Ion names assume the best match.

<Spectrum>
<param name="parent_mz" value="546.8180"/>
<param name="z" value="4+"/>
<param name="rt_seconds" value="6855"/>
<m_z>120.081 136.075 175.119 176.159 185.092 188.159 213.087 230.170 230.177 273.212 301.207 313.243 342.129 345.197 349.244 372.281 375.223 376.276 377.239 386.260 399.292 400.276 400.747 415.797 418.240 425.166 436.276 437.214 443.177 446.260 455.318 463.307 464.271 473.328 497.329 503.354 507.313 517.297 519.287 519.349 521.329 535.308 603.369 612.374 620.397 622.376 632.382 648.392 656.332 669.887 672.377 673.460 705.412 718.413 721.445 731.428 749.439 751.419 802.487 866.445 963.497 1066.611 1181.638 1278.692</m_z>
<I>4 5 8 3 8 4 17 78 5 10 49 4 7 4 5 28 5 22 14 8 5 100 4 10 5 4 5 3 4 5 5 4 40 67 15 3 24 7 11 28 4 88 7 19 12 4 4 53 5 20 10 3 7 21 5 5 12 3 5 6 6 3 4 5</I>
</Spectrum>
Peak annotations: y1 +K[+229.1629] (376.276), y2 +P (473.328), y3²⁺ +K[+229.1629] (415.797), y4²⁺ +Y (497.329), y6²⁺ +ET (612.374), y7²⁺ +D (669.887), y8²⁺ +P (718.413), b1 +[+229.1629]-F (377.239), b2 +S (464.271), b3 +A (535.308), b4 +L (648.392), b5 +T (749.439), y2-H2O (455.318), y6-H2O²⁺ (603.369), b2-H2O (446.260), b3-H2O (517.297), b5-H2O (731.428), a1 (349.244), a2 (436.276), a3 (507.313), a4 (620.397), a5 (721.445), int(PD-CO) (185.092), int(PD) (213.087), int(PDE) (342.129), int(TPDE) (443.177), int(YK[+229.1629]) (521.329), int(TYK[+229.1629]) (622.376), int(ETYK[+229.1629]) (751.419), int(PDETYK[+229.1629]) (963.497), immonium F (120.081), immonium Y (136.075), whole tag (230.170)
Best hit: [+229.1629]-FSALTPDETYK[+229.1629]PK[+229.1629] (high)
Modifications: a TMT 6/10/11-plex tag on the N-terminus, a TMT 6/10/11-plex tag on K11 and a TMT 6/10/11-plex tag on K13 | Elemental formula: C93[13C]12H165N18[15N]3O28 | Calculated mass: 2183.2447 Da | Mass error: -0.8 ppm | Share of listed intensity explained: 63% | Bond coverage: 11 of 12 | Observed mass: 2183.243 Da | Order not shown by the fragments: E8-T9

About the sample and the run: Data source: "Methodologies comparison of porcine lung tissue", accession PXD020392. The sample was prepared from Sus scrofa domesticus. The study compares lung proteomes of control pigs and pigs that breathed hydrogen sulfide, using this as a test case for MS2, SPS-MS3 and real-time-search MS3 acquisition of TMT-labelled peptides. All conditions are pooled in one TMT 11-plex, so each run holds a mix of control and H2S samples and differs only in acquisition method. The sample: material: lung tissue; tmt mix: control and hydrogen sulfide inhalation lung samples; fraction: fraction 4. Proteins were proteolysed with trypsin. MS instrument: Orbitrap Fusion Lumos | fragmentation: HCD.